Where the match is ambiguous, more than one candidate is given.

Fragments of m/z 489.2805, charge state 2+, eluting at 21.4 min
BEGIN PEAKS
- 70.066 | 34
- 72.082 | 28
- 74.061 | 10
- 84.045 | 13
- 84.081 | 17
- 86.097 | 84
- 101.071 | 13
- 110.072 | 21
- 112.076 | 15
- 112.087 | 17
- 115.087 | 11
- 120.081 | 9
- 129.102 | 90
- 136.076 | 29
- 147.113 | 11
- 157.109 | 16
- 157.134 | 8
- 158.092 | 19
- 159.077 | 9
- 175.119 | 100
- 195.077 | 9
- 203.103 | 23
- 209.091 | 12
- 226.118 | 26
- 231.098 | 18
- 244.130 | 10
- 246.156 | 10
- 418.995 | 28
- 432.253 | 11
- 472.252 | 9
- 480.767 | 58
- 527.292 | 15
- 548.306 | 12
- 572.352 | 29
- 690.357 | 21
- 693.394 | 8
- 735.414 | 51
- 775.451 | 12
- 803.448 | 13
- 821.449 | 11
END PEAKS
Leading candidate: RQLEYLR, probability 99%
Modified residues: none; Formula: C43H72N14O12; Error: +1.1 ppm; Share of listed intensity explained: 46%; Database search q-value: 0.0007; Protein: DNA-binding protein (FRAAL5502, Q0REH5); Organism: Frankia alni; Order not shown by the fragments: L3-E4
Assignments: [(84.05, "E-H2O immonium"), (86.10, "L/I immonium"), (101.07, "Q immonium"), (112.09, "R-NH3 immonium"), (136.08, "Y immonium"), (157.11, "y1-H2O+"), (158.09, "y1-NH3+"), (175.12, "y1+"), (480.77, "parent-NH3++"), (527.29, "b4+"), (690.36, "b5+"), (693.39, "y5+"), (775.45, "a6+"), (803.45, "b6+"), (821.45, "y6+")]

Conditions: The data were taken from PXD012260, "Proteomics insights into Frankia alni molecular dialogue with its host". The sample under study is from Frankia alni ACN14a. Experimental condition: strain: ACN14a. Digestion was done with trypsin. Data were collected on Q Exactive.